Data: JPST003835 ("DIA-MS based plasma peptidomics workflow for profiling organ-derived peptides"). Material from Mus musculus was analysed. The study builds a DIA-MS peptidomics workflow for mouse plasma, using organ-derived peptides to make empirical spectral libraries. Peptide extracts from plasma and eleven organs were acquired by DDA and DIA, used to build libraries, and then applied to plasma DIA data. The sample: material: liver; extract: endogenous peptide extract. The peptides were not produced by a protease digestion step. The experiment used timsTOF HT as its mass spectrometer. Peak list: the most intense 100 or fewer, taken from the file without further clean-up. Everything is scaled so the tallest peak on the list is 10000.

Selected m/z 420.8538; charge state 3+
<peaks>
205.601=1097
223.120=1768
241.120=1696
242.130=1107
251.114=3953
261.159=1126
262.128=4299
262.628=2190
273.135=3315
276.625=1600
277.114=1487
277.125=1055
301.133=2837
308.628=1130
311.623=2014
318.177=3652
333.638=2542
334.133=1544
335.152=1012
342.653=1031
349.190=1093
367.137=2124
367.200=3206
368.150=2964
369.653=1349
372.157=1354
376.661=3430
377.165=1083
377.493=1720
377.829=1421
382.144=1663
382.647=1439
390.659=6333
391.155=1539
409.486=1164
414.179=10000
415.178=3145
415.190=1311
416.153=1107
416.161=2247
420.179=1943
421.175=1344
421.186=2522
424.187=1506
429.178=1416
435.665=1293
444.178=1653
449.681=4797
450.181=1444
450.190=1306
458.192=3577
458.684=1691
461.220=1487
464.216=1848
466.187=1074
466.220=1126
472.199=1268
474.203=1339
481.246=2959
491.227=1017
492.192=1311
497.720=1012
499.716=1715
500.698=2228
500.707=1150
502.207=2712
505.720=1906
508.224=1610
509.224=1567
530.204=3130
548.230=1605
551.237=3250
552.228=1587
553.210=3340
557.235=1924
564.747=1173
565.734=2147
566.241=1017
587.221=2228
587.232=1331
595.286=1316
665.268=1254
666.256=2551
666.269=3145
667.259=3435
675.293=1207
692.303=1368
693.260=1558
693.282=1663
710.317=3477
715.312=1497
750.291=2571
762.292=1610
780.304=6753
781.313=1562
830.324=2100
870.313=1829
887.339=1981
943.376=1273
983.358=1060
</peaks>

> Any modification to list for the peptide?
Yes. What should be reported: acetylation on the N-terminus.

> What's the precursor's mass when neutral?
1259.540 Da. Working: subtract the proton mass 1.00728 from the m/z, then multiply by 3.

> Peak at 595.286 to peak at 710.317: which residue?
The step is 115.031; aspartate (D) has residue mass 115.027 and matches it.

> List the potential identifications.
[Acetyl]-AHYHDNYGKN [very high, 99%]

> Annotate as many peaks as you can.
223.120,a2
241.120,y4++
251.114,b2
261.159,y2
318.177,y3
333.638,b5++
349.190,internal YGK
367.137,internal HDN
382.144,b6-NH3++
382.647,b6-NH3++ M+1
390.659,b6++
414.179,b3
415.190,y7-H2O++
424.187,y7++
464.216,y4-NH3
481.246,y4
492.192,b8-NH3++
500.698,b8++
505.720,y8++
530.204,internal YHDN
551.237,b4
564.747,b9++
565.734,y9-NH3++
566.241,y9-NH3++ M+1
595.286,y5
666.269,b5
692.303,y6-H2O
693.282,y6-NH3
710.317,y6
762.292,b6-H2O
780.304,b6
781.313,b6 M+1
943.376,b7
983.358,b8-NH3

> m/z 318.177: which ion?
m/z 318.177: y3, the last 3 residues (GKN), charge 1+.

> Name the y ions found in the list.
y2, y3, y4, y5, y6, y7 and y8.

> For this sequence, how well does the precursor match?
With a calculated m/z of 420.8513, the error comes to +6.0 ppm.

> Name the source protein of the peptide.
Uricase (Uox, P25688), residues 2 to 11.